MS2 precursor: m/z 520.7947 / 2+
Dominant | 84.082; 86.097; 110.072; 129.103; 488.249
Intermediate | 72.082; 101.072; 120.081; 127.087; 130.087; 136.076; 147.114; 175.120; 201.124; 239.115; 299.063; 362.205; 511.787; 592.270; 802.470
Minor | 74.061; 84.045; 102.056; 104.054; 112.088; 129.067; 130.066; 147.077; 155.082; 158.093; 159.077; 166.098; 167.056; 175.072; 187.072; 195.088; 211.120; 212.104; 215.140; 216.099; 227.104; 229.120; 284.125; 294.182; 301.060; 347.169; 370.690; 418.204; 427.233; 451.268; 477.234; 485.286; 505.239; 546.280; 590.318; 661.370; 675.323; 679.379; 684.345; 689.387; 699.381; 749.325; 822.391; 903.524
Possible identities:
1) HTLVLDSQK - near certain
Modified residues: none
Molecular formula: C45H77N13O15
Mass error: +8.3 ppm
Bonds covered: 7 of 8
Source protein: Protein RCC2 (RCC2, Q9P258)
Position in protein: 341-349
Protein's organism: Homo sapiens
Precursor neutral mass: 1039.575 Da
Marked peaks:
72.08 → V immonium
74.06 → T immonium
84.05 → Q-17 immonium
84.08 → K-17 immonium
86.10 → L/I immonium
101.07 → Q immonium
110.07 → H immonium
129.10 → y1-18
130.09 → y1-17
147.11 → y1
211.12 → a2
239.12 → b2
362.21 → y3
451.27 → b4
477.23 → y4
511.79 → parent-18(2+)
590.32 → y5
661.37 → b6-18
679.38 → b6
689.39 → y6
802.47 → y7
903.52 → y8

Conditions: The sample under study is from Homo sapiens. The peptides result from digestion with trypsin. Instrument and fragmentation method: Q Exactive, HCD.